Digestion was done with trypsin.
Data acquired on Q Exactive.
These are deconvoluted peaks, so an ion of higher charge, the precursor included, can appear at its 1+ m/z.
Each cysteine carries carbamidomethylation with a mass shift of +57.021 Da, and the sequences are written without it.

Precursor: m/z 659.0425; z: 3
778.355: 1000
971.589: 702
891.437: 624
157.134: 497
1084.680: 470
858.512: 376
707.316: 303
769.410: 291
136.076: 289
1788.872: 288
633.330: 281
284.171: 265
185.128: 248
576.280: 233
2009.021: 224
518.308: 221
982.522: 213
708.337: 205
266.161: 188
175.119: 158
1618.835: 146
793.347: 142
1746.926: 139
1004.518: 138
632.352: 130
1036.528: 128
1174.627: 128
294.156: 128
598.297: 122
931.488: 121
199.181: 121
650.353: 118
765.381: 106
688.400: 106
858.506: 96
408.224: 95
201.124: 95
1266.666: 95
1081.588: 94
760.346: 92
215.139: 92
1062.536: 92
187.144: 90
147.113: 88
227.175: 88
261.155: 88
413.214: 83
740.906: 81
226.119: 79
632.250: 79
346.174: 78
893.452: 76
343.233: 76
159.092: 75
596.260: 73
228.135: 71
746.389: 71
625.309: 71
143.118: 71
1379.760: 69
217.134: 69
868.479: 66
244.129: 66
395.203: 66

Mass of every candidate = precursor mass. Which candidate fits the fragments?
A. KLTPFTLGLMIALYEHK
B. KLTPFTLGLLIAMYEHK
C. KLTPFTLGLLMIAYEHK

Answer: B

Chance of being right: 0.99
Identified fragments:
immonium Y	136.08
y1	147.11
IA-CO internal	157.13
IA internal	185.13
LT-CO internal	187.14
LL-CO internal	199.18
LT internal	215.14
LL internal	227.18
y2-H2O	266.16
y2	284.17
b3	343.23
TPF internal	346.17
y3-H2O	395.20
y3	413.21
y4	576.28
b6	688.40
y5	707.32
y6-H2O	760.35
y6	778.36
b8	858.51
y7	891.44
b9	971.59
y8	1004.52
b10	1084.68
y10	1174.63